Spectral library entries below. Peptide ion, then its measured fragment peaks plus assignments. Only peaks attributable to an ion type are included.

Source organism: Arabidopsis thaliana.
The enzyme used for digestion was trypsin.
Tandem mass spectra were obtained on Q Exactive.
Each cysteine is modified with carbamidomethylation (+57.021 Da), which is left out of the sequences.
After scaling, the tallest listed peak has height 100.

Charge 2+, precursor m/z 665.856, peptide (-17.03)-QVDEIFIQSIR
120.082 6 imm. F
158.093 2 y(1)-NH3
173.130 2 internal SI-CO
175.120 13 y(1)
183.114 8 a(2)
201.124 2 internal SI
211.109 8 b(2)
215.140 2 internal EI-CO
217.083 3 internal DE-CO
227.067 2 internal DE-H2O
233.166 4 internal IF-CO
242.151 2 internal IQ
243.135 1 internal EI
245.078 64 internal DE
261.161 3 internal IF
271.178 2 y(2)-NH3
288.204 4 y(2)
298.141 2 a(3)
311.174 1 internal IQS-H2O
326.136 23 b(3)
329.184 1 internal IQS
358.163 5 internal DEI
358.212 2 y(3)-NH3
375.237 17 y(3)
389.223 1 internal FIQ
427.184 7 a(4)
437.169 7 b(4)-H2O
455.179 34 b(4)
476.254 1 internal FIQS
485.286 3 y(4)-H2O
486.270 4 y(4)-NH3
503.296 32 y(4)
540.269 7 a(5)
550.251 2 b(5)-H2O
568.263 12 b(5)
599.358 1 y(5)-NH3
616.381 35 y(5)
715.328 3 b(6)
745.444 1 y(6)-H2O
746.429 4 y(6)-NH3
763.450 100 y(6)
876.534 21 y(7)
987.570 2 y(8)-H2O
P(correct): 0.99

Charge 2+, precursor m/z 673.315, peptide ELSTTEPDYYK
129.103 51 y(1)-H2O
130.087 23 y(1)-NH3
136.076 47 imm. Y
147.113 29 y(1)
215.140 98 a(2)
225.125 16 b(2)-H2O
243.134 18 b(2)
310.178 21 y(2)
312.158 15 b(3)-H2O
376.151 23 internal PDY
473.241 26 y(3)
685.323 100 y(5)
796.351 19 y(6)-H2O
814.365 14 y(6)
915.419 28 y(7)
1016.455 39 y(8)
1103.490 44 y(9)
P(correct): 0.99

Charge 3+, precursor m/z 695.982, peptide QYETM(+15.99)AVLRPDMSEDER
136.076 23 imm. Y
158.094 3 y(1)-NH3
175.120 32 y(1)
185.093 4 internal PD-CO
213.088 4 internal PD
264.135 16 a(2)
274.119 14 b(2)-H2O
275.103 6 b(2)-NH3
292.133 3 b(2)
304.163 100 y(2)
403.161 4 b(3)-H2O
404.148 3 b(3)-NH3
421.172 3 b(3)
505.198 5 b(4)-NH3
567.746 4 y(9) 2+
624.291 21 y(10) 2+
673.825 13 y(11) 2+
689.974 18 prec-H2O 3+
709.344 47 y(12) 2+
766.307 16 y(6)
782.857 14 y(13) 2+
801.386 32 y(14)-CH4SO 2+
833.381 15 y(14) 2+
865.908 27 y(15)-CH4SO 2+
882.885 10 b(15)-H2O 2+
883.393 17 b(15)-H2O 2+ isotope
897.900 15 y(15) 2+
978.388 18 y(8)
P(correct): 0.99

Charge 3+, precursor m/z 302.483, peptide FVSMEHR
120.082 100 imm. F
158.093 14 y(1)-NH3
175.120 75 y(1)
212.109 2 y(3)-H2O 2+
219.149 7 a(2)
286.635 5 y(4) 2+
312.179 22 y(2)
330.153 2 y(5) 2+
423.209 2 y(3)-H2O
441.223 17 y(3)
572.261 10 y(4)
642.269 2 y(5)-NH3
659.296 16 y(5)
P(correct): 0.99

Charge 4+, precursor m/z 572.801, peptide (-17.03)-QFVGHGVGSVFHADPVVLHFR
120.082 87 imm. F
167.093 9 internal GH-CO
169.135 18 internal PV-CO
175.120 37 y(1)
185.166 18 internal VL-CO
195.088 9 internal GH
197.129 14 internal PV
209.104 9 internal HA
213.161 11 internal VL
230.128 21 y(3) 2+
231.114 17 a(2)
251.152 12 internal LH
285.136 15 internal FH
286.669 9 y(4) 2+
322.189 29 y(2)
324.132 17 internal HAD
434.267 16 y(7) 2+
459.248 76 y(3)
471.202 8 internal FHAD
524.261 15 a(5)
552.259 19 b(5)
595.827 9 y(10) 2+
609.276 14 b(6)
618.305 14 b(12) 2+
671.404 56 y(5)
702.332 12 b(14)-H2O 2+
708.346 17 b(7)
711.337 100 b(14) 2+
759.861 18 b(15) 2+
770.473 9 y(6)
809.400 12 b(16) 2+
809.905 13 b(16) 2+ isotope
834.394 16 b(9)-H2O
852.395 10 b(9)
867.522 34 y(7)
933.465 15 b(10)-H2O
982.551 9 y(8)
1053.592 12 y(9)
1098.538 19 b(11)
P(correct): 0.99